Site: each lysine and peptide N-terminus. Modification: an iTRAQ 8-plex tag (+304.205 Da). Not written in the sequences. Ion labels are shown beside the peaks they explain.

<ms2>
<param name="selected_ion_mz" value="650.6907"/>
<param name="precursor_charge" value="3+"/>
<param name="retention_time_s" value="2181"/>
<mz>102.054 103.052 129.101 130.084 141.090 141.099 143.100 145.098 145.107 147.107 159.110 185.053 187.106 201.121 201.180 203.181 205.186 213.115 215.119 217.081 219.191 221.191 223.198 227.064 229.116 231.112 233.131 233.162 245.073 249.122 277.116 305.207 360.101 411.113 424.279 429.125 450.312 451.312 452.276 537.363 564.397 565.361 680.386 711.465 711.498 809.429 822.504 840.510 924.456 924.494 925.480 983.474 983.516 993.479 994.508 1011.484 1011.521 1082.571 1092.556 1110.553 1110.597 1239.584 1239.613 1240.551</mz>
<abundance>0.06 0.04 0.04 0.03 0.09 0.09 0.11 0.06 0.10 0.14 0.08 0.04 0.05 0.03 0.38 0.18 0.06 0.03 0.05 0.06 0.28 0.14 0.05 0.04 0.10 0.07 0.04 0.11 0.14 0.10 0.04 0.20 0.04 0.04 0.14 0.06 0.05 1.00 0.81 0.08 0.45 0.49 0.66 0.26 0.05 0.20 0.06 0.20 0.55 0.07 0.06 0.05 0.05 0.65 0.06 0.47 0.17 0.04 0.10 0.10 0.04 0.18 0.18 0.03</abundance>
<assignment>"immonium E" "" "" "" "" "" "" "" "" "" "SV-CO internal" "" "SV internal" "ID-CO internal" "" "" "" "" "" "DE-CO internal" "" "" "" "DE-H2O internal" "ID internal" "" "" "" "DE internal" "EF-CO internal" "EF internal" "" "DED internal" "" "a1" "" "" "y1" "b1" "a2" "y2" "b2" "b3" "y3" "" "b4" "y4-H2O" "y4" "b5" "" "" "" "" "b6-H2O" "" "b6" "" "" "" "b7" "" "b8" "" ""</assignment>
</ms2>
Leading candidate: FIDEDSVEFLK
Certainty: 99%
Modified residues: only the fixed ones
Precursor error: -5.4 ppm
Intensity explained: 68%
Bond coverage: 10 of 10
From protein: Uncharacterized protein (TEU_09230, A0A097QVJ4)
Location: 115-125
Order not fixed by the main ion series: none

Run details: The origin of the sample is Thermococcus eurythermalis. Recorded for this sample: strain: A501; material: cells; medium: Thermococcales rich medium; genome: CP008887-CP008888. The digestion used trypsin. Which instrument? TripleTOF 5600.